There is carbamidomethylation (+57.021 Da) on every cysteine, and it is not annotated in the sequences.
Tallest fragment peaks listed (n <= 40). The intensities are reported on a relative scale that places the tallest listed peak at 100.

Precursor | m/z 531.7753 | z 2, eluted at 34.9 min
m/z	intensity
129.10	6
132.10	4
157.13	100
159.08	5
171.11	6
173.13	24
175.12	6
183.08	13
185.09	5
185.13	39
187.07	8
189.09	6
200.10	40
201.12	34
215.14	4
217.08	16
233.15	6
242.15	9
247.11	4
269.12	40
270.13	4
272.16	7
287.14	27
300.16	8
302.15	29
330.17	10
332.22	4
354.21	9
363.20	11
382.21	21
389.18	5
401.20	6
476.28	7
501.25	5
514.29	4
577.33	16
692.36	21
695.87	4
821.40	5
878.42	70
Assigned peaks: a2 = 157.13, internal GE-CO = 159.08, internal LG = 171.11, internal IS-CO = 173.13, y1 = 175.12, b2 = 185.13, internal GE = 187.07, internal ST = 189.09, internal IS = 201.12, internal TI = 215.14, internal DT = 217.08, b3 = 242.15, internal LGE = 300.16, internal DTI = 330.17, y3 = 363.20, y4 = 476.28, y5 = 577.33, y6 = 692.36, y7 = 821.40, y8 = 878.42
Best match: ALGEDTISTR (confidence 99%)
Mods: none | Formula: C43H75N13O18 | Theoretical neutral mass: 1061.5353 Da | Bonds covered: 7 of 9 | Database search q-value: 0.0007 | Residues whose order the peaks leave open: A1-L2, S8-T9

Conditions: Source organism: Marchantia polymorpha. The peptides result from digestion with trypsin. Fragment spectra were generated by HCD and measured on Q Exactive.